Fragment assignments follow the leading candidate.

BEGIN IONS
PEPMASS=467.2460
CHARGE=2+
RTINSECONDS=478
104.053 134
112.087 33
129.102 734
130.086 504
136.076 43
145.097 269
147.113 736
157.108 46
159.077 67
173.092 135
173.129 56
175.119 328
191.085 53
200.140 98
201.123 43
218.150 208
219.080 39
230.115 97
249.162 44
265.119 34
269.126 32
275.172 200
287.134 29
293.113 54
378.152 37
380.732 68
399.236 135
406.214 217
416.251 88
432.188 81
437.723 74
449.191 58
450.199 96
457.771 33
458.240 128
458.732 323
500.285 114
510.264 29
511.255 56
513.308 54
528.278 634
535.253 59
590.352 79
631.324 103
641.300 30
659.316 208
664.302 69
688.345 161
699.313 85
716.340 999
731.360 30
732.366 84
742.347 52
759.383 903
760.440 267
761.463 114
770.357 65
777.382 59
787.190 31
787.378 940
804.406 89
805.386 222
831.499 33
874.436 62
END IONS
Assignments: y1 +K 147.113, y2 +A 218.150, y3 +G 275.172, y4 +M 406.214, y5 +E 535.253, y6 +E 664.302, y7 +I 777.382, b3 +RIE 399.236, b4 +E 528.278, b5 +M 659.316, b6 +G 716.340, b7 +A 787.378, y1-H2O 129.102, y1-NH3 130.086, y2-H2O 200.140, y2-NH3 201.123, b4-H2O 510.264, b4-NH3 511.255, b6-NH3 699.313, b7-NH3 770.357, a4 500.285, a5 631.324, a6 688.345, a7 759.383, p-H2O++ 458.240, p-NH3++ 458.732, immonium M 104.053, immonium R-NH3 112.087
Potential peptides:
#1 RIEEMGAK, probability 99%
Molecular formula: C38H68N12O13S | Theoretical neutral mass: 932.4750 Da | Matched intensity: 73% | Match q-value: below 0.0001 | Source protein: Elp3/MiaA/NifB-like radical SAM core domain-containing protein (MMP1014, Q6LYH7) | Protein's organism: Methanococcus maripaludis | Precursor neutral mass: 932.477 Da

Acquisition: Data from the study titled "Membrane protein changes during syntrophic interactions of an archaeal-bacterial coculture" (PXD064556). Species in the dataset: Nitratidesulfovibrio vulgaris str. Hildenborough and Methanococcus maripaludis S2. The sample: treatment: monoculture; material: whole cells; medium: CCMA medium, anaerobic, 37 °C; time: stationary phase. The proteins had been digested by trypsin. Acquired on Orbitrap Exploris 480 with HCD.